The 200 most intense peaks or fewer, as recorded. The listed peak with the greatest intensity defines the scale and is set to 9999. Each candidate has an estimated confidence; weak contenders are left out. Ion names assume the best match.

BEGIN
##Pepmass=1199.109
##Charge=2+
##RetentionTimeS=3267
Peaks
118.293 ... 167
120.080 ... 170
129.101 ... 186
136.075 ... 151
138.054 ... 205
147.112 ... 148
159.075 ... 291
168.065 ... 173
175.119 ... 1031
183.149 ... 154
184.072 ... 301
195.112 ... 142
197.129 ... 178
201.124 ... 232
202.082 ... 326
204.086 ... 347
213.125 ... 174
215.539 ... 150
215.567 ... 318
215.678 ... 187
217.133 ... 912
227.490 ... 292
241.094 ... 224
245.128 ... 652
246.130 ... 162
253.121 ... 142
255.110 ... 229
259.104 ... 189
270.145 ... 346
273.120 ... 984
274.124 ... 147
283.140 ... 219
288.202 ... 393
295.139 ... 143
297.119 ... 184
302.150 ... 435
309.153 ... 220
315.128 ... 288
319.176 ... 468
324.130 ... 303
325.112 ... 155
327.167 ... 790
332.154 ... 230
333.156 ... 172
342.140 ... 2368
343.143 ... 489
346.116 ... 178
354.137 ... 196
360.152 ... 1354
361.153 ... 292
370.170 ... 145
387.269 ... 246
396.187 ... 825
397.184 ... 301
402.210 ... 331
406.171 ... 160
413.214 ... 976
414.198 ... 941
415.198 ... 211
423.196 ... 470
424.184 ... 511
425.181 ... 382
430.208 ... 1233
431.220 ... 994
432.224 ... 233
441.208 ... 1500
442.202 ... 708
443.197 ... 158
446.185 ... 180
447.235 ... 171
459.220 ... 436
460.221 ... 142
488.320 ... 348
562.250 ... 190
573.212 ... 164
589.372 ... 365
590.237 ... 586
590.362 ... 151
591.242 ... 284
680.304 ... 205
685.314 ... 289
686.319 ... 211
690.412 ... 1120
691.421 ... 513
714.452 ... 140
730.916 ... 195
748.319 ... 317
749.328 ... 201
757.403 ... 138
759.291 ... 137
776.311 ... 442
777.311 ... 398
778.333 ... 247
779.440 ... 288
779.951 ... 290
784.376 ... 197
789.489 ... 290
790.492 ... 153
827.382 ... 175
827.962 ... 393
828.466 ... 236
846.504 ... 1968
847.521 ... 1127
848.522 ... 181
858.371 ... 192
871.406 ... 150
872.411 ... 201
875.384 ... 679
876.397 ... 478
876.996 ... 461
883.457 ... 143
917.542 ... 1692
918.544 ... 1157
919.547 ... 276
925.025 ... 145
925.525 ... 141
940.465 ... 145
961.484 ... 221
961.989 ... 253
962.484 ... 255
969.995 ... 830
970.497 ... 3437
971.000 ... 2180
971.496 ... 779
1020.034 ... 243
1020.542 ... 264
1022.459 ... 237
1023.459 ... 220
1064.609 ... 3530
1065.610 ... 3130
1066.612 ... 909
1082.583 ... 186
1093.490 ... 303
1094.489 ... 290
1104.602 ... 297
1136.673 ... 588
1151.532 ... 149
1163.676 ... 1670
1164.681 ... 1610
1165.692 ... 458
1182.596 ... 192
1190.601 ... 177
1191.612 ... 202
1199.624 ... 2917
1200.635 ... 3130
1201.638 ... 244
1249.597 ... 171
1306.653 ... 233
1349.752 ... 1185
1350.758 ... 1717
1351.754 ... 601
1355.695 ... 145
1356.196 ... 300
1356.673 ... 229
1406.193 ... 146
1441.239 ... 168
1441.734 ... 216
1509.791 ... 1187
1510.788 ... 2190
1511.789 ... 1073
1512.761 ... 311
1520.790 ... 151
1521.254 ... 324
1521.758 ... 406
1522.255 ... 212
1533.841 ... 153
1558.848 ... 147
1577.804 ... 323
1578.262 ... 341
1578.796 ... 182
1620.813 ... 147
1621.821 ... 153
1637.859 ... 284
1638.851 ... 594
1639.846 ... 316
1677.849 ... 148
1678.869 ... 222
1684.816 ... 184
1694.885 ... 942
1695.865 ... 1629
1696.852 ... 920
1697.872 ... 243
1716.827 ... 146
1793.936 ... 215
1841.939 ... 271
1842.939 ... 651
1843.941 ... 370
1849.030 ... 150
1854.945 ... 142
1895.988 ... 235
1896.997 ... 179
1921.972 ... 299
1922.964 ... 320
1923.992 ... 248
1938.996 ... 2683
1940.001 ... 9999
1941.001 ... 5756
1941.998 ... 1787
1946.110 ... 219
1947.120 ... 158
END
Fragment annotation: y1 (175.119); y2 (288.202); y3 (387.269); y4 (488.320); y5 (589.372); y6 (690.412); y7 (789.489); y8 (846.504); y9 (917.542); y10 (1064.609); y11 (1163.676); y12 (1349.752); y13 (1509.791); y14 (1637.859); y15 (1694.885); y16 (1841.939); y17 (1938.996); y17(2+) (969.995); b2 (159.075); b3 (273.120); b4 (360.152); b5 (459.220); y14-NH3 (1620.813); y15-NH3 (1677.849); y17-NH3 (1921.972); y17-NH3(2+) (961.484); b3-H2O (255.110); b4-H2O (342.140); b5-H2O (441.208); b9-NH3 (871.406); a3 (245.128); a4 (332.154); prec-NH3(2+) (1190.601); internal GNS-H2O (241.094); internal GNS (259.104); internal PFG (302.150); internal FGQ (333.156); internal GQC(cam) (346.116); internal PFGQ (430.208); internal C(cam)WV (446.185); internal PFGQC(cam) (590.237); imm(F) (120.080); a3 M+1 (246.130); b3 M+1 (274.124); b4-H2O M+1 (343.143); b4 M+1 (361.153); b5 M+1 (460.221); internal PFGQC(cam) M+1 (591.242); y6 M+1 (691.421); y7 M+1 (790.492); y9 M+1 (918.544); y9 M+2 (919.547); y17-NH3(2+) M+1 (961.989); y17-NH3(2+) M+2 (962.484); y10 M+1 (1065.610); y10 M+2 (1066.612); y11 M+1 (1164.681); y11 M+2 (1165.692); y12 M+1 (1350.758); y12 M+2 (1351.754); y14-NH3 M+1 (1621.821); y17-NH3 M+1 (1922.964)
Candidate sequences:
1. TGNSVPFGQC(cam)WVFAGVTTTVLR	99%
Modifications: carbamidomethylation on C10
Formula: C108H165N29O31S
Calculated monoisotopic mass: 2396.1947 Da
Share of listed intensity explained: 39%
Cleavages seen: 20 of 21
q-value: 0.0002
Organism: Bos taurus
Precursor neutral mass: 2396.203 Da
Order not fixed by the main ion series: T1-G2

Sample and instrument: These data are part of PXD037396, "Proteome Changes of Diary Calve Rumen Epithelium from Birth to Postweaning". The sample material stems from Bos taurus. Sample conditions: strain: Holstein; material: rumen epithelium. Digestion protease: trypsin. The spectra come from Q Exactive HF, and fragmentation was by HCD.